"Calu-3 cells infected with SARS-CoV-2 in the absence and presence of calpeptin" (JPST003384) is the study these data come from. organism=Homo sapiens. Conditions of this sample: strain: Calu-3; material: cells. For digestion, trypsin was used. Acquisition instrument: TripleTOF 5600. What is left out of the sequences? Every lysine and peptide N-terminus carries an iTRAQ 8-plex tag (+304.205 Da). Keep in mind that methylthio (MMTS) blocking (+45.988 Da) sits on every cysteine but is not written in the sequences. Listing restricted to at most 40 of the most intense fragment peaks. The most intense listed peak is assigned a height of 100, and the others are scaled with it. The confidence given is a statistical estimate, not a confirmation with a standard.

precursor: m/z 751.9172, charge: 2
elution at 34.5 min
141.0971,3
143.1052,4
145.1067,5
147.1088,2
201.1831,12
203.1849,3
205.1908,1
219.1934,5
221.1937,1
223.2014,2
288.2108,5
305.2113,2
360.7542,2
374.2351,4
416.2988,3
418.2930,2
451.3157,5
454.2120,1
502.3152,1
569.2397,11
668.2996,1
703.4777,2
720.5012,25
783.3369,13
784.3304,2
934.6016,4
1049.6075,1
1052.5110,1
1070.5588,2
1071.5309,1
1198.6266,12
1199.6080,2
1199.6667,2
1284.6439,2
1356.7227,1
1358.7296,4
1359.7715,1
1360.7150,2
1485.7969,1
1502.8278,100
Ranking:
* CDVDIRK (near certain)
Modifications: only the fixed ones
Precursor error: -0.5 ppm
Matched intensity: 66%
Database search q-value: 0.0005
Precursor neutral mass: 1501.820 Da
Matched peaks:
305.2113: whole tag
451.3157: y1+
454.2120: b1+
569.2397: b2+
668.2996: b3+
703.4777: y3-NH3+
720.5012: y3+
783.3369: b4+
934.6016: y5+
1049.6075: y6+
1052.5110: b6+
1502.8278: p+